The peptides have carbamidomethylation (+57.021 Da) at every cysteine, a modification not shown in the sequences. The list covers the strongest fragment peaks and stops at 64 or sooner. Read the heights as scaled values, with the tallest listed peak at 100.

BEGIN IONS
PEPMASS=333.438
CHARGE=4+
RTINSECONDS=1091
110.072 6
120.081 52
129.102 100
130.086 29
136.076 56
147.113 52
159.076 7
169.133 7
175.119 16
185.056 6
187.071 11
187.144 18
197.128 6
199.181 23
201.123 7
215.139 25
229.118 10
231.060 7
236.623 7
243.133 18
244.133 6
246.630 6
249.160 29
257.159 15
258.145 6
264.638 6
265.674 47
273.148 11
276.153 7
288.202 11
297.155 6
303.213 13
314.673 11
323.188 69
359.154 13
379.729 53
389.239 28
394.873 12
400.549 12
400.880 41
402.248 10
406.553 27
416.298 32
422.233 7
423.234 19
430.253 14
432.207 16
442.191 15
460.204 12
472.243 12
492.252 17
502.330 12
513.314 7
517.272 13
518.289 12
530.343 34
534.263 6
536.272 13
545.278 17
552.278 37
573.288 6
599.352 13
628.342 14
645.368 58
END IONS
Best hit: LKDDTLDNLRK [near certain, 99%]
PTMs: none
Chemical formula: C56H99N17O20
Backbone bonds with an ion: 9 of 10
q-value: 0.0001
Protein: Uncharacterized protein (PSYICH_LOCUS9930, A0A9P0CXQ2)
Protein positions: 39-49
Observed mass: 1329.723 Da
Fragment ions:
* 129.102 = y1-H2O
* 323.188 = y5++
* 645.368 = y5
* 379.729 = y6++
* 147.113 = y1
* 265.674 = y4++
* 530.343 = y4
* 416.298 = y3
* 130.086 = y1-NH3
* 406.553 = y10+++
* 215.139 = int TL
* 187.144 = int TL-CO
* 545.278 = y9++
* 257.159 = y4-NH3++
* 430.253 = y7++
* 628.342 = y5-NH3
* 536.272 = y9-H2O++
* 303.213 = y2
* 359.154 = int KDD
* 472.243 = b4
* 460.204 = int KDDT
* 314.673 = y5-NH3++
* 229.118 = int LD
* 231.060 = int DD
* 513.314 = y4-NH3
* 201.123 = int LD-CO
* 236.623 = b4++
* 573.288 = b5
* 197.128 = int TL-H2O

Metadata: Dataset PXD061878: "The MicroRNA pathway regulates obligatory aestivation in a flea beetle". In terms of species, the sample is from Psylliodes chrysocephalus. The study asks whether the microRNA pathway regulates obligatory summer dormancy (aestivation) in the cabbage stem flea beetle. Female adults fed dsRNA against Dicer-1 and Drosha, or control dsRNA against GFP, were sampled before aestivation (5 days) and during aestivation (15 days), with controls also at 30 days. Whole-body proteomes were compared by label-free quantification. enzyme=trypsin. Measured on Q Exactive (HCD).